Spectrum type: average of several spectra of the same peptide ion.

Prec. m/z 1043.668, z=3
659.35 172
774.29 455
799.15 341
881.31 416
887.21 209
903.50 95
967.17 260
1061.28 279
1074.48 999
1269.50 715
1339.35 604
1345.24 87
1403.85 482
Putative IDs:
- (+42.01)-DAPAES(+79.97)DAEEEAEDDDN(+0.98)EGDDS(+79.97)DNESK(+28.03), less likely, 20%
- (+42.01)-DAPAES(+79.97)DAEEEAEDDDNEGDDSDN(+0.98)ES(+79.97)K(+28.03), less likely, 15%
- (+42.01)-DAPAES(+79.97)DAEEEAEDDDNEGDDS(+79.97)DN(+0.98)ESK(+28.03), less likely, 15%
- (+42.01)-DAPAESDAEEEAEDDDNEGDDS(+79.97)DN(+0.98)ES(+79.97)K(+28.03), less likely, 10%
Too few site-determining ions to place the modification firmly.
Peak annotations, taking the likeliest candidate:
659.35 172 none
774.29 455 none
799.15 341 none
881.31 416 none
887.21 209 none
903.50 95 none
967.17 260 none
1061.28 279 y18^2
1074.48 999 y9
1269.50 715 none
1339.35 604 none
1345.24 87 none
1403.85 482 none

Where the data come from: The biological source of the sample is Arabidopsis thaliana. Fragmentation = CID. Fragments were measured at unit resolution, so match them within 0.5 m/z.